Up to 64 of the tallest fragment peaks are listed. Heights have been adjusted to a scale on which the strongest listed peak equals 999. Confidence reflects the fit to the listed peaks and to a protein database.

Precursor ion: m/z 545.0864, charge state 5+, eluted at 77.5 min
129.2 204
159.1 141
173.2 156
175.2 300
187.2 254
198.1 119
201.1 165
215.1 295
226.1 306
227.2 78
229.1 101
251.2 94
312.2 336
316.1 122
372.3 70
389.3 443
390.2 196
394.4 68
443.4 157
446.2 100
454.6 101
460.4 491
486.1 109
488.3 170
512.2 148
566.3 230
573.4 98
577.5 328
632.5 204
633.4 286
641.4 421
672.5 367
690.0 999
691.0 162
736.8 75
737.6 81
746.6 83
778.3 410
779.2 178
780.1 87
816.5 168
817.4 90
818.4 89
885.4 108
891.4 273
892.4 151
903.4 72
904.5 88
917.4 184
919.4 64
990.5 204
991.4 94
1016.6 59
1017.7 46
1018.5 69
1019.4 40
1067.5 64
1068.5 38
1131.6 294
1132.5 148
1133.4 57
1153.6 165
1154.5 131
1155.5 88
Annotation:
* 175.2 = y(1) +R
* 312.2 = y(2) +H
* 512.2 = y(4) +AE
* 641.4 = y(5) +E
* 778.3 = y(6) +H
* 891.4 = y(7) +L
* 990.5 = y(8) +V
* 1153.6 = y(9) +Y
* 577.5 = y(9)^2
* 690.0 = y(11)^2 +PQ
* 460.4 = y(11)^3
* 746.6 = y(12)^2 +L
* 215.1 = b(2) +LT
* 816.5 = b(7)
* 903.4 = b(8) +S
* 1016.6 = b(9) +L
* 1131.6 = b(10) +D
* 566.3 = b(10)^2
* 672.5 = b(12)^2 +VL
* 885.4 = b(8)-H2O
* 187.2 = a(2)
* 737.6 = y(12)-H2O^2 or b(19)^3
* 779.2 = y(6) 13C
* 817.4 = b(7) 13C
* 892.4 = y(7) 13C
* 991.4 = y(8) 13C
* 1132.5 = b(10) 13C
* 1154.5 = y(9) 13C
Match: LTVKDMQSLDVLPQYVLHEAEHR (almost certain, 99%)
PTMs: none; Chemical formula: C120H193N33O37S; Monoisotopic mass: 2720.3956 Da; Precursor mass error: +0.0 ppm; Share of listed intensity explained: 60%; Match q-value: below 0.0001; Source protein: Cytoplasmic tRNA 2-thiolation protein 2-A (ctu2-a, Q08B12); Observed mass: 2720.396 Da

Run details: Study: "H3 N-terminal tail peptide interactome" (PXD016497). organism=Xenopus laevis. Proteolytic enzyme: trypsin. The instrument in this experiment was Orbitrap Fusion; ions were fragmented by HCD. The fragment scans are low resolution (about ±0.5 m/z).